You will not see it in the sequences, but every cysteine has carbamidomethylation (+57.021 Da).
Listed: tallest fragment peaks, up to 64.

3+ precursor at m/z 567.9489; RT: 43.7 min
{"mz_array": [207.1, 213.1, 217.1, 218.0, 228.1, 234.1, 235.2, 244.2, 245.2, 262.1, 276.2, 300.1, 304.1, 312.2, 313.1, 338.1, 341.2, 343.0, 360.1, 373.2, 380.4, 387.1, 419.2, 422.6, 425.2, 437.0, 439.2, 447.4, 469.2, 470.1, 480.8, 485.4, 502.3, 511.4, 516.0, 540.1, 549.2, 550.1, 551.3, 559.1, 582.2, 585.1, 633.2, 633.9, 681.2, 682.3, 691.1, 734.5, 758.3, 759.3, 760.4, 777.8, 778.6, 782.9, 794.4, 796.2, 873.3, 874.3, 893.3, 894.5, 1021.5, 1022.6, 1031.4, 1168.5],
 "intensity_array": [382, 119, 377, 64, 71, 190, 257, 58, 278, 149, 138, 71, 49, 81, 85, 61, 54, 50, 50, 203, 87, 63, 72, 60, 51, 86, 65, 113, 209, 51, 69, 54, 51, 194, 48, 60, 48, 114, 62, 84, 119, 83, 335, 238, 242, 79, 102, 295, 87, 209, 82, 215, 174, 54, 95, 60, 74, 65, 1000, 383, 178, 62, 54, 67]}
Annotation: y2 +YR (338.1); y3 +M (469.2); y4 +I (582.2); y6 +DV (796.2); y7 +P (893.3); y7++ (447.4); y9 +FK (1168.5); y9++ (585.1); y10++ +P (633.2); y11++ +D (691.1); y12++ +S (734.5); y13++ +S (777.8); b4 (437.0); b2-H2O (217.1); b3-H2O (304.1); b4-H2O (419.2); a2 (207.1); b2 or y3++ (235.2); y8++ or b9++ (511.4); b6 or y5 (681.2); y8 or b9 (1021.5); y3 isotope (470.1); y7 isotope (894.5)
First choice: FSSDPFKPDVIMYR (confident)
Molecular formula: C79H116N18O22S; Precursor error: +1.0 ppm; Matched intensity: 56%; Backbone bonds with an ion: 10 of 13; Protein: Plipastatin synthase subunit D (ppsD, P94459); Order not fixed by the main ion series: F6-K7, D9-V10, Y13-R14

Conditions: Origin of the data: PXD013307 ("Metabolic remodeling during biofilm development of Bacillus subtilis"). Species sampled: Bacillus subtilis subsp. subtilis NCIB 3610 = ATCC 6051 = DSM 10. Proteins were cut into peptides with trypsin. Method used for fragmentation: HCD. Fragment m/z values are accurate only to about 0.5.